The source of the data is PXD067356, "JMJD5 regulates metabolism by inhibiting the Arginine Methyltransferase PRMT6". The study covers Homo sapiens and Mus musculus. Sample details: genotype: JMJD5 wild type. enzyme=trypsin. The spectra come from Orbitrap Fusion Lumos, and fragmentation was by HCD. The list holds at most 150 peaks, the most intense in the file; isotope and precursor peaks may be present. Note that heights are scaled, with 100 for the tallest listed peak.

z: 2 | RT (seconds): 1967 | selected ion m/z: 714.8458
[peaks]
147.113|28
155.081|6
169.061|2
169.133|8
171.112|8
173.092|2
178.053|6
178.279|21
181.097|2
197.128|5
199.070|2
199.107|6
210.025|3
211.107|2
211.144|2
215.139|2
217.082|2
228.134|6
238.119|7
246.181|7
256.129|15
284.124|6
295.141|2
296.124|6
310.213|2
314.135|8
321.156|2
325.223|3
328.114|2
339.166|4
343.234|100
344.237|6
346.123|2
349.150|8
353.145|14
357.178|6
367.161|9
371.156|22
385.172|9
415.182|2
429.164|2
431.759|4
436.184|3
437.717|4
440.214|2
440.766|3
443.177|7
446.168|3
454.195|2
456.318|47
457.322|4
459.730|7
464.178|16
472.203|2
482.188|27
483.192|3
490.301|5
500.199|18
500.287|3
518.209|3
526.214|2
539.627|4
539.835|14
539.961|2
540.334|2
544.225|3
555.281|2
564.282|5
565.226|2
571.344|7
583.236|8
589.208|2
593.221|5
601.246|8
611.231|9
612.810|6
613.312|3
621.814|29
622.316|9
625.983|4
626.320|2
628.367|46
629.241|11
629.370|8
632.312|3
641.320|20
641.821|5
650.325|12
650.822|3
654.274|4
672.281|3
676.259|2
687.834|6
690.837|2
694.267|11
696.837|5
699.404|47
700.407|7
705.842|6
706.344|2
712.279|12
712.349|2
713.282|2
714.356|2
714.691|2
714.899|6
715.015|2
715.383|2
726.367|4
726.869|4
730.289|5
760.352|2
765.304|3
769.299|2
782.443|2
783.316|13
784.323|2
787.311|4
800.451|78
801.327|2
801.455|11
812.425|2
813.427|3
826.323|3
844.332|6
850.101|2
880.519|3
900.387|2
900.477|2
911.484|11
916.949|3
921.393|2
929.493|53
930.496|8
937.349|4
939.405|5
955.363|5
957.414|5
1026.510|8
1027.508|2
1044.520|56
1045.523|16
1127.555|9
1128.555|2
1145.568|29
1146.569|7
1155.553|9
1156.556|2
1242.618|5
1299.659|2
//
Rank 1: (+42.01)-SGPTDETAGDLPVK
Confidence: 99%
Chemical formula: C60H97N15O25; Precursor error: -0.7 ppm; Explained intensity: 76%; Bonds covered: 13 of 13; Protein: Protein fantom (RPGRIP1L, Q68CZ1); Position in protein: 2-15; Species: Homo sapiens; Measured neutral mass: 1427.677 Da
Labelled peaks:
m/z 343.234: y3
m/z 800.451: y8
m/z 1044.520: y10
m/z 929.493: y9
m/z 456.318: y4
m/z 699.404: y7
m/z 628.367: y6
m/z 621.814: y12^2
m/z 1145.568: y11
m/z 147.113: y1
m/z 482.188: b5-18
m/z 371.156: internal GPTD
m/z 641.320: y13-18^2
m/z 500.199: b5
m/z 1045.523: y10 M+1
m/z 256.129: a3
m/z 783.316: b8-18
m/z 650.325: y13^2
m/z 712.279: b7-18
m/z 801.455: y8 M+1
m/z 629.241: b6
m/z 911.484: y9-18
m/z 611.231: b6-18
m/z 385.172: b4
m/z 622.316: y12^2 M+1
m/z 1127.555: y11-18
m/z 367.161: b4-18
m/z 1026.510: y10-18
m/z 314.135: internal PTD
m/z 930.496: y9 M+1
m/z 171.112: internal PT-28
m/z 169.133: internal PV-28
m/z 629.370: y6 M+1
m/z 601.246: a6
m/z 443.177: internal PTDE
m/z 571.344: y5
m/z 700.407: y7 M+1
m/z 1146.569: y11 M+1
m/z 246.181: y2
m/z 199.107: internal PT
m/z 296.124: internal PTD-18
m/z 612.810: y12-18^2
m/z 284.124: b3
m/z 705.842: precursor-18^2
m/z 344.237: y3 M+1
m/z 155.081: internal GP
m/z 357.178: a4
m/z 730.289: b7
m/z 955.363: b10-18
m/z 641.821: y13-18^2 M+1
m/z 564.282: y11-18^2
m/z 197.128: internal PV
m/z 1242.618: y12
m/z 457.322: y4 M+1
m/z 325.223: y3-18
m/z 613.312: y12-18^2 M+1
m/z 544.225: internal PTDET
m/z 483.192: b5-18 M+1
m/z 650.822: y13^2 M+1
m/z 706.344: precursor-18^2 M+1
m/z 328.114: internal TDE-18
m/z 472.203: a5
m/z 217.082: internal TD
m/z 181.097: internal PT-18
m/z 713.282: b7-18 M+1
m/z 211.144: internal LP
m/z 310.213: internal LPV
m/z 801.327: b8
m/z 199.070: internal TD-18
m/z 782.443: y8-18
m/z 346.123: internal TDE
m/z 169.061: b2-18
m/z 784.323: b8-18 M+1
m/z 1027.508: y10-18 M+1
m/z 1128.555: y11-18 M+1
m/z 173.092: internal TA